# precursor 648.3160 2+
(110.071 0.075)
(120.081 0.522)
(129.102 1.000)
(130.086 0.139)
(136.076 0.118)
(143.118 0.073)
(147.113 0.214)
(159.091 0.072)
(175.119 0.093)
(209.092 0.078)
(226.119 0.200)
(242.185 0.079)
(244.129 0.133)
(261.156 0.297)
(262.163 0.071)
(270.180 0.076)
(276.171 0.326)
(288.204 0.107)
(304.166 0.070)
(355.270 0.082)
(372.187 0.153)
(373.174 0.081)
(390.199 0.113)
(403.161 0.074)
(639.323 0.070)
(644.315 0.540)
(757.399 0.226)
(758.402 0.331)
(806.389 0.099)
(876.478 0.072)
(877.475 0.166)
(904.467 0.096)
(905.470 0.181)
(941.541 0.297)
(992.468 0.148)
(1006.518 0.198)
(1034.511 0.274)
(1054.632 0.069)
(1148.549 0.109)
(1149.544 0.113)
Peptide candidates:
1. (cam)-VFWTDTVQDK (0.70)
Peak labels:
mz,ion
120.081,F immonium
129.102,a1
130.086,y1-NH3
147.113,y1
159.091,W immonium
244.129,y2-H2O
276.171,a2
304.166,b2
372.187,y3-H2O
373.174,y3-NH3
390.199,y3
403.161,internal WTD
806.389,y7
992.468,y8

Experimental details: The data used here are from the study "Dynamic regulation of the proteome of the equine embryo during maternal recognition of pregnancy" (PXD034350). Taxon: Equus caballus. The study examines how the proteome and transcriptome of the equine embryo change during maternal recognition of pregnancy. Embryos were collected by uterine flushing from mares on days 10 to 13 after ovulation, and proteins were compared mainly between small (≤5 mm) and large (≥7 mm) embryos. Conditions of this sample: material: embryo (conceptus). Digestion protease: trypsin. Instrument: Q Exactive HF; fragmentation: HCD.